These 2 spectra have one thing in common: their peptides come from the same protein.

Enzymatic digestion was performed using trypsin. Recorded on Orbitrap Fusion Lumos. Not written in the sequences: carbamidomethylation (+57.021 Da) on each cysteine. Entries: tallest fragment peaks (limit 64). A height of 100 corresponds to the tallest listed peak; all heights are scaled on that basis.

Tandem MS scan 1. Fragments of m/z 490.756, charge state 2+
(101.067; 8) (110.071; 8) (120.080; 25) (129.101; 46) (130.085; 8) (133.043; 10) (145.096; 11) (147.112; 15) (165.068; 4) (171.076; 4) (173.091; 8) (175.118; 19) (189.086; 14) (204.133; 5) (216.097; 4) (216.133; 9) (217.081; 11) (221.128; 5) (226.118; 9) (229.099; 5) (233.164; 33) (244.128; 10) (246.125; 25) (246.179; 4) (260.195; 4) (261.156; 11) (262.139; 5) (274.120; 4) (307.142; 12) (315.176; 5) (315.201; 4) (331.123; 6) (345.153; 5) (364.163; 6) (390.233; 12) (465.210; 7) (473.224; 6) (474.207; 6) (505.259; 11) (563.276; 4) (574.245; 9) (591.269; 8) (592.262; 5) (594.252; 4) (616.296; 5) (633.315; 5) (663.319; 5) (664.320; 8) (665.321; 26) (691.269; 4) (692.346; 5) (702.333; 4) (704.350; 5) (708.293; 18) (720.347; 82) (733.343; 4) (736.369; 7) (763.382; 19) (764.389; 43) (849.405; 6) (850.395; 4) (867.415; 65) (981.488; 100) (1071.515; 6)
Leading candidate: IFSQDKDK, 0.99
Marked peaks: 720.347 = y6+ | 867.415 = y7+ | 129.101 = y1-H2O+ | 233.164 = a2+ | 120.080 = immonium F | 147.112 = y1+ | 390.233 = y3+ | 505.259 = y4+ | 261.156 = b2+ | 244.128 = y2-H2O+ | 574.245 = b5-NH3+ | 130.085 = y1-NH3+ | 591.269 = b5+ | 331.123 = internal SQD | 849.405 = y7-H2O+ | 633.315 = y5+ | 262.139 = y2+ | 616.296 = y5-NH3+ | 563.276 = a5+ | 850.395 = y7-NH3+

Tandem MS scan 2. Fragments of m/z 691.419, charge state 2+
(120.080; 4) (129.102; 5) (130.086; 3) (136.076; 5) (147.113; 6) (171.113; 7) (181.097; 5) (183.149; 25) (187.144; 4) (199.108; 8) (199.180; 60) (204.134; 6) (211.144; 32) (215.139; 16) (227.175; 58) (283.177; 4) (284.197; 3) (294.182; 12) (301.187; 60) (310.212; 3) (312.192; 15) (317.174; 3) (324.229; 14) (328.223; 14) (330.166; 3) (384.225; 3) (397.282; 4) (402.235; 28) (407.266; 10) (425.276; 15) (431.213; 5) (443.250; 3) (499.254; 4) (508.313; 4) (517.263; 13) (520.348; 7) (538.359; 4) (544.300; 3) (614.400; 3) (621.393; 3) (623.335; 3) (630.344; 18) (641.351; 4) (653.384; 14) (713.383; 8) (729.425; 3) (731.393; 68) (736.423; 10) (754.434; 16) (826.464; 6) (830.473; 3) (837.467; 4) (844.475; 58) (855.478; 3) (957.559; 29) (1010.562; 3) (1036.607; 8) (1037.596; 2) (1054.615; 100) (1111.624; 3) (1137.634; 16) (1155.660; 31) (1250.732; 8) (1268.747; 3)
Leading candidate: ILTPLITLDTPGK, 0.99
Marked peaks: 1054.615 = y10+ | 731.393 = y7+ | 301.187 = y3+ | 199.180 = a2+ | 227.175 = b2+ | 844.475 = y8+ | 211.144 = internal PL | 1155.660 = y11+ | 957.559 = y9+ | 402.235 = y4+ | 183.149 = internal PL-CO | 630.344 = y6+ | 215.139 = internal LT | 312.192 = internal LTP | 425.276 = b4+ | 328.223 = b3+ | 653.384 = internal PLITLD | 324.229 = internal PLI | 517.263 = y5+ | 294.182 = internal LTP-H2O | 407.266 = b4-H2O+ | 713.383 = y7-H2O+ | 1250.732 = y12-H2O+ | 199.108 = internal TP | 1036.607 = y10-H2O+ | 171.113 = internal TP-CO | 520.348 = b5-H2O+ | 204.134 = y2+ | 147.113 = y1+ | 826.464 = y8-H2O+ | 181.097 = internal TP-H2O | 129.102 = y1-H2O+ | 431.213 = internal TLDT | 538.359 = b5+ | 283.177 = y3-H2O+ | 187.144 = internal LT-CO | 397.282 = a4+ | 499.254 = y5-H2O+ | 1268.747 = y12+ | 330.166 = internal TLD | 384.225 = y4-H2O+ | 310.212 = b3-H2O+ | 443.250 = internal ITLD | 130.086 = y1-NH3+ | 1037.596 = y10-NH3+

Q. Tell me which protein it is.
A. VOC domain-containing protein (g.31381, A0A1B6G0D8, Cuerna arida).

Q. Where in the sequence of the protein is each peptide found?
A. IFSQDKDK (119-126), ILTPLITLDTPGK (179-191).

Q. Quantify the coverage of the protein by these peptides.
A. 21 of 242 amino acid residues (9%).